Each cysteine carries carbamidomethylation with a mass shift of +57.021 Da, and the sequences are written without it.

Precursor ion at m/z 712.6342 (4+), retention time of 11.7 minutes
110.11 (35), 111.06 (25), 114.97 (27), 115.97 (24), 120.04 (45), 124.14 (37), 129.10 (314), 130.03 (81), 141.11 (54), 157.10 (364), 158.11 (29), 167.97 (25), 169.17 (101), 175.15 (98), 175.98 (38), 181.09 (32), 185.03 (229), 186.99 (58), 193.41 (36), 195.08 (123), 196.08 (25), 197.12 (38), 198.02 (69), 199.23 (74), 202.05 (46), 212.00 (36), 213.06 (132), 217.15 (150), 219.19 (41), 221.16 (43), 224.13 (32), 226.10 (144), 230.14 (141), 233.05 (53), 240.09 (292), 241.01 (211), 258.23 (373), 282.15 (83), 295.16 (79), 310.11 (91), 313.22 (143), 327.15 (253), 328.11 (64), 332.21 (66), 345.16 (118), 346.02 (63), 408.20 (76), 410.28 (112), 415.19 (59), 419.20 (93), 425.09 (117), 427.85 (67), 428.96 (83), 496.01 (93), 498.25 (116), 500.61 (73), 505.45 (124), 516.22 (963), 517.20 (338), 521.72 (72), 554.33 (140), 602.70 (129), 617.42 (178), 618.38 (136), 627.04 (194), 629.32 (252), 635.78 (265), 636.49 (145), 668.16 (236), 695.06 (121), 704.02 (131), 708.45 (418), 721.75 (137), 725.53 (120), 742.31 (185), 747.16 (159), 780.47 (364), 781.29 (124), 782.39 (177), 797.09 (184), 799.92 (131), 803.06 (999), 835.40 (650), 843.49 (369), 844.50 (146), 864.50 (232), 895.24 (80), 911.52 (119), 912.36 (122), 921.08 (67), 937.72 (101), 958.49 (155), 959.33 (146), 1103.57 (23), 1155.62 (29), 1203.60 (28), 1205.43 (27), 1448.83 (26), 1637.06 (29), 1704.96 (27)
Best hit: QESPPAAAVRPFTPQPSKDTLLPPFR
Chance of being right: 0.99
Mods: none; Chemical formula: C130H203N35O37; Calculated mass: 2846.5079 Da; Matched intensity: 51%; Bonds covered: 13 of 25; Observed mass: 2846.508 Da
Annotated peaks: 120.04 [imm F] | 157.10 [y1-H2O] | 175.15 [y1] | 230.14 [a2] | 240.09 [b2-H2O] | 258.23 [b2] | 327.15 [b3-H2O] | 345.16 [b3] | 419.20 [y3] | 425.09 [b4-NH3] | 498.25 [y4-H2O] | 516.22 [y4] | 517.20 [y4 isotope] | 629.32 [y5] | 635.78 [y11 2+] | 708.45 [parent-H2O 4+] | 725.53 [b14 2+] | 742.31 [y6] | 780.47 [b15-H2O 2+] | 803.06 [y22 3+] | 835.40 [y23 3+] | 843.49 [y7] | 844.50 [y7 isotope] | 921.08 [y16 2+] | 958.49 [y8] | 1203.60 [y22 2+]

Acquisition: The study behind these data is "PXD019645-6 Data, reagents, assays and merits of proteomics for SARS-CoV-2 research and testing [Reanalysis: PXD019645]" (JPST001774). Cleaved with trypsin. Tandem mass spectra were obtained on Orbitrap Fusion Lumos. The fragment scans are low resolution (about ±0.5 m/z).